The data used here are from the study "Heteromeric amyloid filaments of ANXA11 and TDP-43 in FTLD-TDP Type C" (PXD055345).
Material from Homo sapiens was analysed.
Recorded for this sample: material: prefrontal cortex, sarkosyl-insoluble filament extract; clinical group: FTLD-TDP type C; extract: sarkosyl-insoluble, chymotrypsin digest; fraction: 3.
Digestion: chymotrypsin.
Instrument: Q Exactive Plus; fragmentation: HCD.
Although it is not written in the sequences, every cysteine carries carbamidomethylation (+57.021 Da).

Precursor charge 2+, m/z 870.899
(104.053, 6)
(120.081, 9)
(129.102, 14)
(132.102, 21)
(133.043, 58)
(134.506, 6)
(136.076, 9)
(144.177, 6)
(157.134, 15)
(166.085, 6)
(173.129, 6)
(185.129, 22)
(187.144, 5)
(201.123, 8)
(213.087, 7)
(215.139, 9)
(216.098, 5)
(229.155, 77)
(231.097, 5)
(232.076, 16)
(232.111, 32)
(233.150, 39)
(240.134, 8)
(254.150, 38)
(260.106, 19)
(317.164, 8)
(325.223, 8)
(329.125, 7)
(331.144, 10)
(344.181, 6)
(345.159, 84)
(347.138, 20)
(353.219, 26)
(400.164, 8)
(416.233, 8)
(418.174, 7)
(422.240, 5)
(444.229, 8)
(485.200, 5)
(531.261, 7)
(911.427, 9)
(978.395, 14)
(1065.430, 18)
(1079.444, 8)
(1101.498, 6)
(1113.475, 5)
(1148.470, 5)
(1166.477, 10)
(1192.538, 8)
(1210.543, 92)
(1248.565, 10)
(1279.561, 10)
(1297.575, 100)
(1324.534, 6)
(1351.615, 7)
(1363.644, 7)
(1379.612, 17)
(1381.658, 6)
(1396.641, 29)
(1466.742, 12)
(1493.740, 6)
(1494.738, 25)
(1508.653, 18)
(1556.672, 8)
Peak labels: 132.102: y1 +L; 233.150: y2 +T; 911.427: y7; 1210.543: y10 +PSD; 1297.575: y11 +S; 1396.641: y12 +V; 1556.672: y13 +C; 185.129: b2 +IA; 345.159: b3 +C; 444.229: b4 +V; 531.261: b5 +S; 1101.498: b10; 1248.565: b11 +F; 1379.612: b12 +M; 1508.653: b13 +E; 215.139: y2-H2O; 344.181: y3-H2O; 1192.538: y10-H2O; 1279.561: y11-H2O; 157.134: a2; 317.164: a3; 416.233: a4; 1351.615: a12; 213.087: internal-ET-H2O; 231.097: internal-ET; 232.076: internal-AC; 232.111: internal-CV-CO; 260.106: internal-CV; 331.144: internal-ACV; 347.138: internal-CVS; 418.174: internal-ACVS; 104.053: immonium M; 120.081: immonium F; 133.043: immonium C(cam)
Call: IACVSPSDRDFMETL (confidence 99%)
PTMs: only the fixed ones
Molecular formula: C73H117N19O26S2
Explained intensity: 66%
Backbone bonds with an ion: 10 of 14
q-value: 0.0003
Observed mass: 1739.783 Da
Termini: one end was not made by the enzyme
Residues the ladder does not order: I1-A2, P6-D8, R9-D10